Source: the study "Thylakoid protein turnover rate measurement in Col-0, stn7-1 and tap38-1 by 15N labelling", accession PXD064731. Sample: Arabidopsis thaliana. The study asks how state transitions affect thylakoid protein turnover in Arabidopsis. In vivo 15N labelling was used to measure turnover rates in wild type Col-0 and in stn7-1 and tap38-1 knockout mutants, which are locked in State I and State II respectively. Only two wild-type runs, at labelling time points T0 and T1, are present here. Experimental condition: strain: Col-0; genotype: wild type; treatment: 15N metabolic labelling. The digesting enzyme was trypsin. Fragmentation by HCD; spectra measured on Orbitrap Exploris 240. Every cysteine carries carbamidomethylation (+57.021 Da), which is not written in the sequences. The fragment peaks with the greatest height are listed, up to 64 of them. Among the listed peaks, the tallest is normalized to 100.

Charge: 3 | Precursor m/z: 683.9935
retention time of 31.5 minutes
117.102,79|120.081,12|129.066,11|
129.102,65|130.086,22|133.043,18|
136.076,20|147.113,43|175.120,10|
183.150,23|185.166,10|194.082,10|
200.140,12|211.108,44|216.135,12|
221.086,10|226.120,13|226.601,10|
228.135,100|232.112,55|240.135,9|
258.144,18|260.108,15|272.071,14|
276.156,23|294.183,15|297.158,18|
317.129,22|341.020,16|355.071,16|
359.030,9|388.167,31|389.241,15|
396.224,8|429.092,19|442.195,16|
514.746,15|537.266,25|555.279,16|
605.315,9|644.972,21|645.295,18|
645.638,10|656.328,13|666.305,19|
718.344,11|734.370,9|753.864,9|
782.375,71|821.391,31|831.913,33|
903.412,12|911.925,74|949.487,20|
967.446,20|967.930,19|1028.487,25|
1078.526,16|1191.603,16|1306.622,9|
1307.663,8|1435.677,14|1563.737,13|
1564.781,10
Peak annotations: 129.066 = int GA, 129.102 = y1-H2O+, 130.086 = y1-NH3+, 133.043 = immonium C(cam), 147.113 = y1+, 200.140 = a2+, 211.108 = b2-NH3+, 216.135 = int KS, 228.135 = b2+, 232.112 = int CV-CO, 258.144 = y2-H2O+, 260.108 = int CV, 276.156 = y2+, 317.129 = int CVG, 388.167 = b3+, 389.241 = y3+, 605.315 = y5+, 718.344 = y12++, 753.864 = y13++, 782.375 = y14++, 821.391 = y7+, 831.913 = y15++, 903.412 = y16-NH3++, 911.925 = y16++, 949.487 = y8+, 967.446 = y17-NH3++, 1078.526 = y9+, 1191.603 = y10+, 1435.677 = y12+, 1563.737 = y14+
Peptide: VQCVGAEDLEKSETDLEK (prob. 0.99)
Elemental formula: C84H140N22O35S | Calculated mass: 2048.9572 Da | Precursor mass error: +0.7 ppm | Explained intensity: 61% | Backbone bonds with an ion: 13 of 17 | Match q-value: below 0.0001 | Observed mass: 2048.959 Da